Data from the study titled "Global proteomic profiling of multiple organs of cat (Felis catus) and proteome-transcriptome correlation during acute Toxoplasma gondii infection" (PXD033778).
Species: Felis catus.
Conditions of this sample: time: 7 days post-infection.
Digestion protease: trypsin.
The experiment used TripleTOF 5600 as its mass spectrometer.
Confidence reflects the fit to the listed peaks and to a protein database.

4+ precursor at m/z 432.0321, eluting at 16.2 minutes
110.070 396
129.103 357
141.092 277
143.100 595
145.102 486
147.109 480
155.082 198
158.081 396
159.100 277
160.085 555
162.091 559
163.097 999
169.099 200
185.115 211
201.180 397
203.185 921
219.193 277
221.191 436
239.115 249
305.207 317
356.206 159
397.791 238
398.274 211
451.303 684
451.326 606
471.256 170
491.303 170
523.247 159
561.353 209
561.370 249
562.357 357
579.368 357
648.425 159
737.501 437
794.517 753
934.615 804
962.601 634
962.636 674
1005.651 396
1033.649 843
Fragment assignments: {"y2 +QK[iTRAQ8plex]": 579.37, "b1 +[iTRAQ8plex]-K[iTRAQ8plex]": 737.50, "b2 +G": 794.52, "b4 +PA": 962.64, "b5 +A": 1033.65, "y2-NH3": 562.36, "a4": 934.62, "a5": 1005.65, "tag ion": 305.21}
Call: [iTRAQ8plex]-K[iTRAQ8plex]GPAAIQK[iTRAQ8plex], almost certain, 99%
Error: -4.8 ppm | Explained intensity: 29% | Organism: Homo sapiens | Neutral mass: 1724.099 Da | Order not shown by the fragments: P3-A4, Q7-K8